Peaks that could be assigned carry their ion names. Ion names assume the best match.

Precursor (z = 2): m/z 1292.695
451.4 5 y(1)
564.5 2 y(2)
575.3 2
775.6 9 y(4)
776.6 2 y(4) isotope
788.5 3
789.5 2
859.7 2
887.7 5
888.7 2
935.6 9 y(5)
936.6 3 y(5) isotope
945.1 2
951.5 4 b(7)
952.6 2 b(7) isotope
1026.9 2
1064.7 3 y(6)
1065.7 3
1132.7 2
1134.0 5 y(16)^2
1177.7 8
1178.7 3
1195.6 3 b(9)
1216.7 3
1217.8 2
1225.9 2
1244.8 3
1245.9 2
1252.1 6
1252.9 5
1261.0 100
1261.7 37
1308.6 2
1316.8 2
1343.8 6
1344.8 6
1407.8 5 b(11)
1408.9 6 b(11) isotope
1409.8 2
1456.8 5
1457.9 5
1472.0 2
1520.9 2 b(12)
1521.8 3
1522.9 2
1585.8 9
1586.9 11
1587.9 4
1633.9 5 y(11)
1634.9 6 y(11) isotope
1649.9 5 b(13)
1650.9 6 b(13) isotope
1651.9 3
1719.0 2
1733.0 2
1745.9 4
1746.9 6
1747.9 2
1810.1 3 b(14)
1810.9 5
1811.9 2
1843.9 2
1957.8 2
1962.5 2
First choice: [Acetyl]-M[Oxidation]ETLYRVPFLVLEC[Carbamidomethyl]PNLK[iTRAQ8plex], confident, 99%
Modifications: acetylation on the N-terminus, oxidation on M1, carbamidomethylation on C14 and an iTRAQ 8-plex tag on K18 | Formula: C111[13C]7H190N27[15N]O32S2 | Calculated monoisotopic mass: 2583.3748 Da | Matched intensity: 23% | Bonds covered: 9 of 17 | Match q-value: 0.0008 | Order not shown by the fragments: M1-E2, T3-V7, P8-F9, L10-V11, P15-N16

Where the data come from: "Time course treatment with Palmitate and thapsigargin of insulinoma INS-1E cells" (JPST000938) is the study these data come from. The sample was sourced from Rattus rattus. Conditions of this sample: material: INS-1E insulinoma cells; strain: INS-1E. Digestion protease: trypsin. Fragment spectra were generated by CID and measured on LTQ Orbitrap Velos. Fragment tolerance: 0.5 m/z.